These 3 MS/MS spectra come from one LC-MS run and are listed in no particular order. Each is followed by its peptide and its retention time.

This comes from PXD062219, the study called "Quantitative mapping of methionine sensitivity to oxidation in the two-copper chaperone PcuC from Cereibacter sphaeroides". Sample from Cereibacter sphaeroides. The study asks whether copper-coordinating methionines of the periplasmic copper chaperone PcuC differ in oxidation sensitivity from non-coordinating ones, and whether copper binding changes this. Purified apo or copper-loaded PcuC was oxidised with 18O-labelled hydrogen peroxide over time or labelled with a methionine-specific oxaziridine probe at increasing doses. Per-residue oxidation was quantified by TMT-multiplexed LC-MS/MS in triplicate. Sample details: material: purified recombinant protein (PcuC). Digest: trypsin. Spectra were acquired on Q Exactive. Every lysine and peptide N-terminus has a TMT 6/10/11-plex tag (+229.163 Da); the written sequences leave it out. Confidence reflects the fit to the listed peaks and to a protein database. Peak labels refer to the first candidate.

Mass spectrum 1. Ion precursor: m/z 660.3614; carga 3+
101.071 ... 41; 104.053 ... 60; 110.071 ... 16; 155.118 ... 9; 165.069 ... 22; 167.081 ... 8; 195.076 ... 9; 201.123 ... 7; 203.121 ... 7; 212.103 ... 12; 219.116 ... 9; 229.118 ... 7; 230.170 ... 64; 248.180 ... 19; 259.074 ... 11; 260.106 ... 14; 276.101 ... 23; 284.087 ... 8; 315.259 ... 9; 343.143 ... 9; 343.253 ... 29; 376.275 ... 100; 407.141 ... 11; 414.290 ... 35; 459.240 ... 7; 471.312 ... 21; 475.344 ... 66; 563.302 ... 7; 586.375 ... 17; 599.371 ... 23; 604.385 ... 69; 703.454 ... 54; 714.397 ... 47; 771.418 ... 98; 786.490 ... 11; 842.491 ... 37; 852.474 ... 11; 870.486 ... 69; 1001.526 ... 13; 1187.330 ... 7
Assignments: 376.28 y1 +K; 475.34 y2 +V; 604.39 y3 +E; 703.45 y4 +V; 343.25 b1 +L; 414.29 b2 +A; 471.31 b3 +G; 599.37 b4 +Q; 714.40 b5 +D; 771.42 b6 +G; 870.49 b7 +V; 1001.53 b8 +M; 586.38 y3-18; 786.49 y5-64; 852.47 b7-18; 315.26 a1; 842.49 a7; 201.12 int VE-28; 229.12 int VE; 260.11 int MQ; 276.10 int QM[Oxidation]; 407.14 int MQM[Oxidation]; 101.07 Imm-Q; 104.05 Imm-M; 230.17 intact tag
Best candidate: LAGQDGVMQM[Oxidation]VEVK
How sure: 0.95
tR = 48.1 min

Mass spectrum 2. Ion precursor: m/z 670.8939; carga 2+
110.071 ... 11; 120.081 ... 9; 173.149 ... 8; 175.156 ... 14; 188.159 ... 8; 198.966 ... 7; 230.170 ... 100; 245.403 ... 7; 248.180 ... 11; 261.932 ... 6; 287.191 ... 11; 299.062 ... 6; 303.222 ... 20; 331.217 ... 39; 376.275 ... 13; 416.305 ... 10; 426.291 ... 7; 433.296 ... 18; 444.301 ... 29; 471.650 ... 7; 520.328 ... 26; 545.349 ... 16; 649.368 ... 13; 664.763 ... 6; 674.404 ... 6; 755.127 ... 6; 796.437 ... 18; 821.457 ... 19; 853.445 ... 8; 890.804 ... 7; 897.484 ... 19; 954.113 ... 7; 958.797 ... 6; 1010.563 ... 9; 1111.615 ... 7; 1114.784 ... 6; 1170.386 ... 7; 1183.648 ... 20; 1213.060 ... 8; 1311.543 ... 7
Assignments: 376.28 y1 +K; 433.30 y2 +G; 520.33 y3 +S; 649.37 y4 +E; 796.44 y5 +F; 897.48 y6 +T; 1010.56 y7 +L; 331.22 b1 +T; 444.30 b2 +L; 545.35 b3 +T; 821.46 b5 +FE; 426.29 b2-18; 674.40 b4-18; 303.22 a1; 416.31 a2; 120.08 Imm-F; 230.17 intact tag
Best candidate: TLTFESGK
How sure: 0.99
tR = 32.4 min

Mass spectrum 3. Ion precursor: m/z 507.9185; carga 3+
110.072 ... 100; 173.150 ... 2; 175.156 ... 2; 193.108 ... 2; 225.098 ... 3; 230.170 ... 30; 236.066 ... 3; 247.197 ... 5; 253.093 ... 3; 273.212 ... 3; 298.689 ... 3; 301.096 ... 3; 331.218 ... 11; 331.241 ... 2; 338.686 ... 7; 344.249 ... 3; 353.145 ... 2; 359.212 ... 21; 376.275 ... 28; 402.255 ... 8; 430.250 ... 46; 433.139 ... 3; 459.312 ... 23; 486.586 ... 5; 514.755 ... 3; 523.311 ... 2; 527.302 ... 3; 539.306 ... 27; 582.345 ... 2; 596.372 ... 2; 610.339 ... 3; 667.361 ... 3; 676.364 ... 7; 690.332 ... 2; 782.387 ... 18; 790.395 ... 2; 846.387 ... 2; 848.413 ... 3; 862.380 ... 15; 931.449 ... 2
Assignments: 376.28 y1 +K; 539.31 y2 +M[Dioxidation]; 676.36 y3 +H; 338.69 y3^2; 848.41 y5 +GD; 359.21 b1 +E; 430.25 b2 +A; 527.30 b3 +P; 846.39 b6 +M[Oxidation]GD; 931.45 y6-64; 610.34 b4-64; 667.36 b5-64; 782.39 b6-64; 331.22 a1; 402.26 a2; 486.59 prec-64^3; 225.10 int DH-28; 253.09 int DH; 301.10 int HM[Dioxidation]; 110.07 Imm-H; 230.17 intact tag
Best candidate: EAPM[Oxidation]GDHM[Dioxidation]K
How sure: 0.90
tR = 13.1 min